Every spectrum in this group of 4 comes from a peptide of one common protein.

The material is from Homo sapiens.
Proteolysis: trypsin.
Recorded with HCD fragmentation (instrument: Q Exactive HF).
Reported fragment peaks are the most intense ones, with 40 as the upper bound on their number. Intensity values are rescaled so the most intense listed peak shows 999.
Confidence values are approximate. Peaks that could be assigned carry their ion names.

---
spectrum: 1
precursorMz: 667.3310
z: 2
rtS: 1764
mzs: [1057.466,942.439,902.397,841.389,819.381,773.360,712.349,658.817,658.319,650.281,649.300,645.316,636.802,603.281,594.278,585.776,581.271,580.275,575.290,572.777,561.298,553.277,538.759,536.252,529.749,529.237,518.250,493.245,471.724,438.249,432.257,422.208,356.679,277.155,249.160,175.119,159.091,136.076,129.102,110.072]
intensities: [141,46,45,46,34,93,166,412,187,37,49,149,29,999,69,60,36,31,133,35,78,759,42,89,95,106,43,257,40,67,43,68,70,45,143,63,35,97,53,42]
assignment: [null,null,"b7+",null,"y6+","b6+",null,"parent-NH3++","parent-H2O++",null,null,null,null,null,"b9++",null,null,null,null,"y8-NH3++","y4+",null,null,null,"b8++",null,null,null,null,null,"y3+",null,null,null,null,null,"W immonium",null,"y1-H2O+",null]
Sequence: TAWREEEREK [0.99]

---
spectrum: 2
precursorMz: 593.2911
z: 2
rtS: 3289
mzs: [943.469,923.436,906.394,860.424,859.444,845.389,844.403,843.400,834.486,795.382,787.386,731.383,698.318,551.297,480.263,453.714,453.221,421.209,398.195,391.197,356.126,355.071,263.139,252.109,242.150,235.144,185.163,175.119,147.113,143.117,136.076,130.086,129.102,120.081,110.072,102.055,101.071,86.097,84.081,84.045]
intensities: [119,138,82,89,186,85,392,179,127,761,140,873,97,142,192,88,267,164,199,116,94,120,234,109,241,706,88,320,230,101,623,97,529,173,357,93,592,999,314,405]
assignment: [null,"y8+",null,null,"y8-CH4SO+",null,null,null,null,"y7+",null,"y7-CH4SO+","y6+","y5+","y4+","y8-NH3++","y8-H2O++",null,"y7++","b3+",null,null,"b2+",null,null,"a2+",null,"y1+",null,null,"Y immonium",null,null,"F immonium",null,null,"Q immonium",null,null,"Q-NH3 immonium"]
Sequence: YVQPM[+15.9949]ASFAR [0.99]

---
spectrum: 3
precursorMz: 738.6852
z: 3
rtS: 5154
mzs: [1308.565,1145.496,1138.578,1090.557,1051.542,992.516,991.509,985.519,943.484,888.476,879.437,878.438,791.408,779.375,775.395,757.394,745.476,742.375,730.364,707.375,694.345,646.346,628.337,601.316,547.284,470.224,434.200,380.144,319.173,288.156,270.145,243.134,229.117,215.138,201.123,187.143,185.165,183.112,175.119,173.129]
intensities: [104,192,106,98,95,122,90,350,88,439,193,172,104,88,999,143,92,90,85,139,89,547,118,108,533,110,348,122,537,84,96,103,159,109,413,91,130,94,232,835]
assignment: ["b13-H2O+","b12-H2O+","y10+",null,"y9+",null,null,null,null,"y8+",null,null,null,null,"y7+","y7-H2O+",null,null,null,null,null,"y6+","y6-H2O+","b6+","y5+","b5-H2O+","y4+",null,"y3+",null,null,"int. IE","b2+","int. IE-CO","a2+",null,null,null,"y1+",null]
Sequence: IDTASLGDSTDSYIEVLDGSR [0.99]

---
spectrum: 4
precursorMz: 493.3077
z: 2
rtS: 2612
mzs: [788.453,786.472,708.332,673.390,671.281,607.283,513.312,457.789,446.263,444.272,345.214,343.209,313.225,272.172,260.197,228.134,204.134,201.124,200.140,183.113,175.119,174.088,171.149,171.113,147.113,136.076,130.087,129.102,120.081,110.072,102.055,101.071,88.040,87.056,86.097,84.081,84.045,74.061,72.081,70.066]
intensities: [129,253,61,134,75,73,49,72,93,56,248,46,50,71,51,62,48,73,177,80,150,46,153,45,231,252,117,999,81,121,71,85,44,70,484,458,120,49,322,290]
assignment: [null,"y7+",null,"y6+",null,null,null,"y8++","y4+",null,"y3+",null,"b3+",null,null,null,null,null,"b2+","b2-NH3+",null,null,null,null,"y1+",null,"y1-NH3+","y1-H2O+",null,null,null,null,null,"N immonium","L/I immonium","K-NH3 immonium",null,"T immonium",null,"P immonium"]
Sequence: AKLNITPTK [0.99]

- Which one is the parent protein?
  Transcription elongation factor SPT6 (SUPT6H, Q7KZ85).